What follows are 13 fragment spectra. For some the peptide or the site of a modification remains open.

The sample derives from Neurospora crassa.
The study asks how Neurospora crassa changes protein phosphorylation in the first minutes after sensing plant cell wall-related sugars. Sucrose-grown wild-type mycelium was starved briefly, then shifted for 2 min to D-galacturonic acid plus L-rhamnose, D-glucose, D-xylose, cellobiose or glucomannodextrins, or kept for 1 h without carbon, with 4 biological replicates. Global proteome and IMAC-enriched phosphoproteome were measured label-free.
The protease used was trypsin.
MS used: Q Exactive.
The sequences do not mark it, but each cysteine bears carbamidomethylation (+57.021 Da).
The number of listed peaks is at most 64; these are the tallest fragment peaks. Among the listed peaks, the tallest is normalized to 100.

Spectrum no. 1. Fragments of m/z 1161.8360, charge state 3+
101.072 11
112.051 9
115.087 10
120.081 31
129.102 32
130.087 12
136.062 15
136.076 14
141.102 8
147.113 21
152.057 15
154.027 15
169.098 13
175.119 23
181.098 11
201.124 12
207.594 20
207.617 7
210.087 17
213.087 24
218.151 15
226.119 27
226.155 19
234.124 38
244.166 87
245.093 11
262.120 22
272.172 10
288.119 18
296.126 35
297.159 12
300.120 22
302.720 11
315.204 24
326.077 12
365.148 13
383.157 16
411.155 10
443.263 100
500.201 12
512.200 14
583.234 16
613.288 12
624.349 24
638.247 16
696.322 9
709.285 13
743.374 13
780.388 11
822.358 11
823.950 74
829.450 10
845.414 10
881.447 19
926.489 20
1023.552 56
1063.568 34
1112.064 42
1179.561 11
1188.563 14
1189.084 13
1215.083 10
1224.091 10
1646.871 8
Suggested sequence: GST(ph)PDSEALAS(ph)SDDEVDPLRQEPPPTSTQAPK isolated at M+1 [unlikely]; GST(ph)PDSEALASS(ph)DDEVDPLRQEPPPTSTQAPK isolated at M+1 [unlikely]; GS(ph)TPDSEALAS(ph)SDDEVDPLRQEPPPTSTQAPK isolated at M+1 [unlikely]; GS(ph)TPDSEALASS(ph)DDEVDPLRQEPPPTSTQAPK isolated at M+1 [unlikely]
The doubt is over which residue is modified.
Annotated peaks (best match): 147.113 y1, 244.166 y2, 315.204 y3, 443.263 y4, 829.450 y8, 926.489 y9, 1023.552 y10, 1646.871 y15, 823.950 y15²⁺, 326.077 b3, 129.102 y1-H2O, 130.087 y1-NH3, 226.155 y2-H2O, 1188.563 y22-H3PO4²⁺, 1224.091 y23-H3PO4²⁺, 288.119 int. SEA, 297.159 int. QAP, 300.120 int. PDS, 500.201 int. PDSEA, 613.288 int. PDSEAL, 624.349 int. PLRQE, 101.072 imm(Q)

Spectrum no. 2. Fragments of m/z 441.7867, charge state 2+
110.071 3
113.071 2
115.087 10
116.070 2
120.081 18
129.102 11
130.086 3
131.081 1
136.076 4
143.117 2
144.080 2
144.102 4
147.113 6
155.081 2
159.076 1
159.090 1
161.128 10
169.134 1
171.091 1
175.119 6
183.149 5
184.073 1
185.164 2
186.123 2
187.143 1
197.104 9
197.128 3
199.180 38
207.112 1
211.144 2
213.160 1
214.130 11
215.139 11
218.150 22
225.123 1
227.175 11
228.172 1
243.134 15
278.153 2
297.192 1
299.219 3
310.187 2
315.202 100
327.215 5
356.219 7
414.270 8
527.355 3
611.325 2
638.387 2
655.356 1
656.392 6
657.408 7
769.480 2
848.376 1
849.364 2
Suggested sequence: not identified

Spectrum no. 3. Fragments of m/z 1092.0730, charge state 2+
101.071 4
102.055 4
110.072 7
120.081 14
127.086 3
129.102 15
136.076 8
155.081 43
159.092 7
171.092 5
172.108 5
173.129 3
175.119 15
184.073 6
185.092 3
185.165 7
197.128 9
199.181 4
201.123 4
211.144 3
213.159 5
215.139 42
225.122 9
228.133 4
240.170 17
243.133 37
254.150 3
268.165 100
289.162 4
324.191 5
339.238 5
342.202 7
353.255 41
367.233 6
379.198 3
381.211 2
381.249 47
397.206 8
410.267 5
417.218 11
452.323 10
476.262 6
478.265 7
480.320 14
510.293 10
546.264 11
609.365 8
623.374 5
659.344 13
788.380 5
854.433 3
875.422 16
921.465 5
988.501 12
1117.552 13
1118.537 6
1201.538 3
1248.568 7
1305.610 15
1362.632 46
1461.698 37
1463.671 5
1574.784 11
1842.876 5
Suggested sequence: none found

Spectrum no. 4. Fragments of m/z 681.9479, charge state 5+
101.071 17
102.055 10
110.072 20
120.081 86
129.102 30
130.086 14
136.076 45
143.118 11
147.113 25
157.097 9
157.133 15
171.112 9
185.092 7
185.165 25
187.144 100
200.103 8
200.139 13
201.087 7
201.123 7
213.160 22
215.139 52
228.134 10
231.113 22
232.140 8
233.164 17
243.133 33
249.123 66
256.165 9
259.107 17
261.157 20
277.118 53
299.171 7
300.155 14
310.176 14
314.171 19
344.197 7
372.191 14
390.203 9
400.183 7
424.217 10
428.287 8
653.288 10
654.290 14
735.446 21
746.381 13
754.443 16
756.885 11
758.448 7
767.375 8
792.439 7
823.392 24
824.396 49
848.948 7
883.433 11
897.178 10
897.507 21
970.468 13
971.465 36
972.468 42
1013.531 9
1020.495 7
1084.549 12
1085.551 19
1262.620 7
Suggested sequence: IVVAQFYSPSN(deam)TASLEAIHILEHHSQGIEGR isolated at M+1 [possible]; IVVAQFYSPSNTASLEAIHILEHHSQGIEGR isolated at M+2 [unlikely]; IVVAQ(deam)FYSPSNTASLEAIHILEHHSQGIEGR isolated at M+1 [unlikely]
Either deamidation, or the instrument picked a heavier isotope.
From protein: Thioredoxin (NCU02520, Q7SHU3)
Residues: 23-53
Annotated peaks (best match): 232.140 y2, 746.381 y7, 883.433 y8, 1020.495 y9, 1262.620 y11, 756.885 y13²⁺, 848.948 y15²⁺, 1013.531 y18²⁺, 213.160 b2, 185.165 a2, 299.171 int. VAQ, 300.155 int. GIE, 314.171 int. LEA, 101.071 imm(Q), 102.055 imm(E), 110.072 imm(H), 120.081 imm(F), 136.076 imm(Y)

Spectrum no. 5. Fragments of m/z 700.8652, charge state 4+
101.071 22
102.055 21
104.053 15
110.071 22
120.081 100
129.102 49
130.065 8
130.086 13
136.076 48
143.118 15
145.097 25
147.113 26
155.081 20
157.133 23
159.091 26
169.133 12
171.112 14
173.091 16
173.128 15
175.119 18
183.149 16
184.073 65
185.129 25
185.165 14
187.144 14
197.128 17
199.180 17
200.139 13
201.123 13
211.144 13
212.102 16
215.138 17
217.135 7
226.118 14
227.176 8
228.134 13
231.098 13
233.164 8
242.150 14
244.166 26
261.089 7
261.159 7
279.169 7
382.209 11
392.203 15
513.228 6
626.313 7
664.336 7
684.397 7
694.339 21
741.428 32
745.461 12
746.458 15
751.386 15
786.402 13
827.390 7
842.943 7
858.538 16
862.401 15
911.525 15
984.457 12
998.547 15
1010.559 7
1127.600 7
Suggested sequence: ATAGTELEQTILAIMEESGLGPTNKPK isolated at M+1 [probable]
Intensity explained: 35%
Cleavages seen: 11 of 26
From protein: Small nucleolar ribonucleoprotein complex subunit Utp14 (NCU07058, Q7S5V9)
Residues: 372-398
Residues the ladder does not order: A1-T2, A3-I11, A13-I14, M15-E16, G19-L20, P22-K25
Annotated peaks: 147.113 y1, 244.166 y2, 684.397 y6, 741.428 y7, 911.525 y9, 998.547 y10, 1127.600 y11, 694.339 y13²⁺, 786.402 y15²⁺, 842.943 y16²⁺, 173.091 b2, 129.102 y1-H2O, 130.086 y1-NH3, 155.081 b2-H2O, 226.118 b3-H2O, 513.228 b6-H2O, 626.313 b7-H2O, 984.457 b10-H2O, 145.097 a2, 228.134 int. GLG, 101.071 imm(Q), 102.055 imm(E), 104.053 imm(M)

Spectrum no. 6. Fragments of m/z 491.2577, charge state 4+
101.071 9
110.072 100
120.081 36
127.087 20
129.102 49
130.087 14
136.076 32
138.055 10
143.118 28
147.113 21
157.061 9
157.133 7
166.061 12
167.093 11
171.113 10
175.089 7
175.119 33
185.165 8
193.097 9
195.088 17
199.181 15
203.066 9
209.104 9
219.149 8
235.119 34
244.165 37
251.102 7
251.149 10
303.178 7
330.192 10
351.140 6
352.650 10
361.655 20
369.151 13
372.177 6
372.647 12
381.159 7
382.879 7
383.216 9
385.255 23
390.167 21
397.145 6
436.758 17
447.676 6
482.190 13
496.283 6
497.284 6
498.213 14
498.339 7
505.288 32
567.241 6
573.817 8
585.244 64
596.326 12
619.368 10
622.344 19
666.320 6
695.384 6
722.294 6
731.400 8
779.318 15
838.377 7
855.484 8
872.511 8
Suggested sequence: AMFVHALQGM(ox)KPHHAAAK isolated at M+1 [unlikely]; AM(ox)FVHALQGMKPHHAAAK isolated at M+1 [unlikely]
The doubt is over which residue is modified.
Annotated peaks (best match): 147.113 y1, 497.284 y5, 731.400 y7, 129.102 y1-H2O, 130.087 y1-NH3, 175.089 a2, 101.071 imm(Q), 110.072 imm(H), 120.081 imm(F)

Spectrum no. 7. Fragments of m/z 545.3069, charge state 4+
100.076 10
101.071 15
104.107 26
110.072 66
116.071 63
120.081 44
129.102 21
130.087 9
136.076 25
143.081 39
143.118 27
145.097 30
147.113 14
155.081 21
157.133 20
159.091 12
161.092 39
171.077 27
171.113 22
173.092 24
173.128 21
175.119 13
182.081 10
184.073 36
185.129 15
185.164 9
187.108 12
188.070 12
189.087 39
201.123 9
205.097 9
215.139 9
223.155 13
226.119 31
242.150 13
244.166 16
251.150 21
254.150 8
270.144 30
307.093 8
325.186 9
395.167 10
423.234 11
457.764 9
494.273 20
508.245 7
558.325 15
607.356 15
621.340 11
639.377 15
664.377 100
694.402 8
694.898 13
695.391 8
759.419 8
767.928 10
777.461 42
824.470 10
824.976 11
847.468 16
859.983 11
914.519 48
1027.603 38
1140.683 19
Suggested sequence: STVATALEQHLLHIGLAAYR(me) [possible]
Annotated peaks: 423.234 y3, 494.273 y4, 607.356 y5, 664.377 y6, 777.461 y7, 914.519 y8, 457.764 y8²⁺, 1027.603 y9, 1140.683 y10, 639.377 y11²⁺, 767.928 y13²⁺, 824.470 y14²⁺, 859.983 y15²⁺, 189.087 b2, 694.898 y12-NH3²⁺, 759.419 y13-NH3²⁺, 171.077 b2-H2O, 270.144 b3-H2O, 161.092 a2, 143.081 int. AA, 143.118 int. VA-CO, 145.097 int. AT-CO, 155.081 int. AT-H2O, 157.133 int. AL-CO, 171.113 int. VA, 173.092 int. AT, 173.128 int. TV-CO, 185.129 int. AL, 201.123 int. TV, 223.155 int. HL-CO, 242.150 int. GLA, 251.150 int. HL, 395.167 int. EQH, 101.071 imm(Q), 110.072 imm(H), 136.076 imm(Y), 824.976 y14²⁺ 13C

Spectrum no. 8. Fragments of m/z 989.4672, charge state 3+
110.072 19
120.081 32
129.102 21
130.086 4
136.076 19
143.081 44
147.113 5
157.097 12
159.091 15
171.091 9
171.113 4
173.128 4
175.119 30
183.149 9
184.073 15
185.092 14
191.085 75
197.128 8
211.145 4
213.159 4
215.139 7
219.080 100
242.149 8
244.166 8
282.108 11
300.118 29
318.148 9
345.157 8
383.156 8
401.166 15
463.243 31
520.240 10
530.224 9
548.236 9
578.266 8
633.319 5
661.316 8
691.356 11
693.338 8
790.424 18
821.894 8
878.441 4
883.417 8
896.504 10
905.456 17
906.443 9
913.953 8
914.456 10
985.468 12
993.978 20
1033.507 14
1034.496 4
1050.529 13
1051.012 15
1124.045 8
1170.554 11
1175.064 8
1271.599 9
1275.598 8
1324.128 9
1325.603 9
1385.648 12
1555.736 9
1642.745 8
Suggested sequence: SMVPSDTFLCALSGINTHQDVLDCKR isolated at M+2 [confident]
Intensity explained: 70%
Cleavages seen: 20 of 25
From protein: Multifunctional tryptophan biosynthesis protein (trp-1, P00908)
Residues: 464-489
Residues the ladder does not order: S1-M2, S5-T7, G14-I15, C24-K25
Annotated peaks: 175.119 y1, 463.243 y3, 578.266 y4, 691.356 y5, 790.424 y6, 905.456 y7, 1033.507 y8, 1170.554 y9, 1271.599 y10, 1385.648 y11, 693.338 y11²⁺, 1555.736 y13, 821.894 y14²⁺, 878.441 y15²⁺, 913.953 y16²⁺, 993.978 y17²⁺, 1050.529 y18²⁺, 1124.045 y19²⁺, 1275.598 y22²⁺, 1324.128 y23²⁺, 219.080 b2, 318.148 b3, 985.468 y17-NH3²⁺, 191.085 a2, 157.097 int. PS-CO, 171.113 int. GI, 185.092 int. PS, 197.128 int. VP, 213.159 int. VL, 282.108 int. PSD-H2O, 300.118 int. PSD, 345.157 int. LCA, 401.166 int. PSDT, 548.236 int. PSDTF, 661.316 int. PSDTFL, 110.072 imm(H), 120.081 imm(F), 914.456 y16²⁺ 13C

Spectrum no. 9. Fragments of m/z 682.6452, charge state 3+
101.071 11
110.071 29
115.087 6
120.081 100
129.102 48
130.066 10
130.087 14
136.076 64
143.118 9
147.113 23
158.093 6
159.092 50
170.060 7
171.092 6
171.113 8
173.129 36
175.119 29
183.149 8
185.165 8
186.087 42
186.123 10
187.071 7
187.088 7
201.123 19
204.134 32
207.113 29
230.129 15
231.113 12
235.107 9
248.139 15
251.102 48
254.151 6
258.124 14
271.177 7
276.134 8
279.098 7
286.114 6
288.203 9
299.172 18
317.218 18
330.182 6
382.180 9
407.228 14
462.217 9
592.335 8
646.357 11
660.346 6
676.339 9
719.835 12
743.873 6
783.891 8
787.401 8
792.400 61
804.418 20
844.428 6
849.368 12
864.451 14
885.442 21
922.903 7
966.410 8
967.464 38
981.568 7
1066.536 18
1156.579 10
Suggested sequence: ISFSGDCRPSDCFAQIGK isolated at M+1 [probable]
Intensity explained: 34%
Cleavages seen: 7 of 17
From protein: ribonuclease Z (NCU00232, Q7RZX9)
Residues: 960-977
Residues the ladder does not order: S4-D6, C7-Q15
Annotated peaks: 147.113 y1, 204.134 y2, 317.218 y3, 719.835 y12²⁺, 849.368 y15²⁺, 922.903 y16²⁺, 966.410 y17²⁺, 201.123 b2, 129.102 y1-H2O, 130.087 y1-NH3, 186.123 y2-H2O, 646.357 y6-NH3, 330.182 b3-H2O, 173.129 a2, 299.172 int. QIG, 101.071 imm(Q), 120.081 imm(F)

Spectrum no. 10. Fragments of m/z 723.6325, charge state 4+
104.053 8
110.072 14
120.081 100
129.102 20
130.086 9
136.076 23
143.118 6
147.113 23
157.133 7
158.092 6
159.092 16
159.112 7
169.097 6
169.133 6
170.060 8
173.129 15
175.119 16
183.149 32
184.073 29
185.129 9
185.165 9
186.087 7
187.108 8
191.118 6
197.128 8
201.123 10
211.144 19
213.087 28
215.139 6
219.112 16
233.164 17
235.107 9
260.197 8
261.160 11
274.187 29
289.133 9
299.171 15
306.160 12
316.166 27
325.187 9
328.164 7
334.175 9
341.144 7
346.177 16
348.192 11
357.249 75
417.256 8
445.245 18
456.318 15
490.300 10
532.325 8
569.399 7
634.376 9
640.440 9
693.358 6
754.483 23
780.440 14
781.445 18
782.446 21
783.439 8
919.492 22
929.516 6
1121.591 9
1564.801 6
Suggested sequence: VSFLYTVATMESHPESFPINALVPIK isolated at M+1 [probable]
Intensity explained: 65%
Cleavages seen: 10 of 25
From protein: biotin synthase (bio-1, Q7RXK2)
Residues: 283-308
Residues the ladder does not order: V1-S2, L4-S12, H13-I19
Annotated peaks: 147.113 y1, 260.197 y2, 357.249 y3, 456.318 y4, 569.399 y5, 640.440 y6, 754.483 y7, 781.445 y14²⁺, 187.108 b2, 334.175 b3, 129.102 y1-H2O, 130.086 y1-NH3, 169.097 b2-H2O, 316.166 b3-H2O, 693.358 b6-H2O, 159.112 a2, 157.133 int. AL-CO, 158.092 int. NA-CO, 169.133 int. VP-CO, 173.129 int. TV-CO, 183.149 int. PI-CO, 185.129 int. AL, 186.087 int. NA, 197.128 int. VP, 201.123 int. TV, 211.144 int. PI, 233.164 int. FL-CO, 235.107 int. SF, 261.160 int. FL, 299.171 int. INA, 325.187 int. PIN, 348.192 int. SFL, 445.245 int. SFPI, 104.053 imm(M), 110.072 imm(H), 120.081 imm(F), 136.076 imm(Y)

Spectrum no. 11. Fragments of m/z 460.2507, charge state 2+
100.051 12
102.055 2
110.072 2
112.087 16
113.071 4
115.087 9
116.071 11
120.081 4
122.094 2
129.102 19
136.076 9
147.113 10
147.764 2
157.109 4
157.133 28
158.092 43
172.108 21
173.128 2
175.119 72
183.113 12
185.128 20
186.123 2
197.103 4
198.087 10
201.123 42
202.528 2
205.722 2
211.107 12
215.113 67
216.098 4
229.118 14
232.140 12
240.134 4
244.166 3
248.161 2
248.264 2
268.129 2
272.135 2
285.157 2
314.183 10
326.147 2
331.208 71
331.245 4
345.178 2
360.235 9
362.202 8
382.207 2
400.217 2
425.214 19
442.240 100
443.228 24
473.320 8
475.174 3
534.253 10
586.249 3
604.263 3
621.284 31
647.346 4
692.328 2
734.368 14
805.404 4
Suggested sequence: LAISGDNTK isolated at M+1 [confident]
Intensity explained: 18%
Cleavages seen: 7 of 8
From protein: Tyrosine--tRNA ligase (NCU07755, Q7S1S3)
Residues: 15-23
Residues the ladder does not order: G5-D6
Annotated peaks: 147.113 y1, 248.161 y2, 362.202 y3, 534.253 y5, 621.284 y6, 734.368 y7, 805.404 y8, 185.128 b2, 129.102 y1-H2O, 345.178 y3-NH3, 604.263 y6-NH3, 157.133 a2

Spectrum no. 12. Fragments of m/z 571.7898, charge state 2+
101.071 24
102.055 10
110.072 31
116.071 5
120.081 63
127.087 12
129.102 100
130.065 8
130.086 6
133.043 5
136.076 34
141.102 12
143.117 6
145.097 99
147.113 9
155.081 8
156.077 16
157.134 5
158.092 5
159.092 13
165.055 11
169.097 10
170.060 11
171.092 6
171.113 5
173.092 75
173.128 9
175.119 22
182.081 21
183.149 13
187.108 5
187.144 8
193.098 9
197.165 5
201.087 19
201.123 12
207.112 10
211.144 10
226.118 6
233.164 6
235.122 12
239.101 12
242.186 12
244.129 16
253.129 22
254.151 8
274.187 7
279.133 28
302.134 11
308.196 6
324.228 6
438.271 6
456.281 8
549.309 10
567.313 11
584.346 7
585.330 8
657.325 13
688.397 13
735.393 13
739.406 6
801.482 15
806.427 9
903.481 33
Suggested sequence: TAEALKE(me)FGY [likely]; TAEALK(me)EFGY [unlikely]
The doubt is over which residue is modified.
Annotated peaks (best match): 182.081 y1, 239.101 y2, 657.325 y5, 173.092 b2, 302.134 b3, 155.081 b2-H2O, 145.097 a2, 456.281 int. ALKE(me), 102.055 imm(E), 120.081 imm(F), 136.076 imm(Y)

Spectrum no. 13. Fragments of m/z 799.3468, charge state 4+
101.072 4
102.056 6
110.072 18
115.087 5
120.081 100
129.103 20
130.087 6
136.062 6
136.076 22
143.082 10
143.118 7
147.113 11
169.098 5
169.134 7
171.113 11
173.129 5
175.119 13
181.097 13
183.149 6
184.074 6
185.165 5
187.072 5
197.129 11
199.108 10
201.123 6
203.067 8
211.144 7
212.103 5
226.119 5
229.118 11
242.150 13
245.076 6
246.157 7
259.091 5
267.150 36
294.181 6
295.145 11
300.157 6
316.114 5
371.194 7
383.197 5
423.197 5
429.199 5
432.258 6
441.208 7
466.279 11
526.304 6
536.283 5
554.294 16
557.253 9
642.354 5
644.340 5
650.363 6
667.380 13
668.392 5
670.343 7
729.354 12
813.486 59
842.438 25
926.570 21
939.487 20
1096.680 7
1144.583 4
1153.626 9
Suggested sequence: FFSDEGASSSADQDVHS(ph)PAHTPLPEQEAR isolated at M+2 [unlikely]; FFSDEGASSSADQDVHSPAHT(ph)PLPEQEAR isolated at M+2 [unlikely]; FFS(ph)DEGASSSADQDVHSPAHTPLPEQEAR isolated at M+2 [unlikely]; FFSDEGAS(ph)SSADQDVHSPAHTPLPEQEAR isolated at M+2 [unlikely]
The doubt is over which residue is modified.
Annotated peaks (best match): 175.119 y1, 246.157 y2, 729.354 y6, 842.438 y7, 939.487 y8, 295.145 b2, 267.150 a2, 101.072 imm(Q), 102.056 imm(E), 110.072 imm(H), 120.081 imm(F)